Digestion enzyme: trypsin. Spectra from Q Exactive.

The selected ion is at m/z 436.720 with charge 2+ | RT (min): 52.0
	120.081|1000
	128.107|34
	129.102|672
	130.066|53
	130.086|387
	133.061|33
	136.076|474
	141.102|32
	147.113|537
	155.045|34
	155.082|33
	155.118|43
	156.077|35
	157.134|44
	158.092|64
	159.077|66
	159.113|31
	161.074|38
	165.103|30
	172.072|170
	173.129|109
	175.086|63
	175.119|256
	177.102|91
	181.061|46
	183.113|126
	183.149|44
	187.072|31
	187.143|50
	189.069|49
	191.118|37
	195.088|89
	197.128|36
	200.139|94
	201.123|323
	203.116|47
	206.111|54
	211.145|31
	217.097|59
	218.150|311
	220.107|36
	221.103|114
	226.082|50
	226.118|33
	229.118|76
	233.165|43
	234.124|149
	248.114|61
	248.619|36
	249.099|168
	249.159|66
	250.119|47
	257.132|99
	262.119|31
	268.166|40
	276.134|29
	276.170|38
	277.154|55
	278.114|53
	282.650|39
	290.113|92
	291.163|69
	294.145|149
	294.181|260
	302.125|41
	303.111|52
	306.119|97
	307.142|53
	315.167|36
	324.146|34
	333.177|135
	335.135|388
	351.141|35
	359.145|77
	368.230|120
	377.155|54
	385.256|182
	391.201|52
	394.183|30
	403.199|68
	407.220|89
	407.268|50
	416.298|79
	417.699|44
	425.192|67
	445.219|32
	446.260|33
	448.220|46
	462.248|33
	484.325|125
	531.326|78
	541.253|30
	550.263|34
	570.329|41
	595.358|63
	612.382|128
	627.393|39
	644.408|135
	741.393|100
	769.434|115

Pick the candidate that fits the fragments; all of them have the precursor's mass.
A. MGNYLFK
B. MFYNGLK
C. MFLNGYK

MGNYLFK, option A.

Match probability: 0.99
Peak assignments: F immonium 120.081 | y1-H2O 129.102 | y1-NH3 130.086 | Y immonium 136.076 | y1 147.113 | a2 161.074 | b2 189.069 | y2-H2O 276.170 | y2-NH3 277.154 | y2 294.181 | b3 303.111 | int(GNY) 335.135 | int(NYL) 391.201 | y3 407.268 | int(GNYL) 448.220 | y4 570.329 | y6 741.393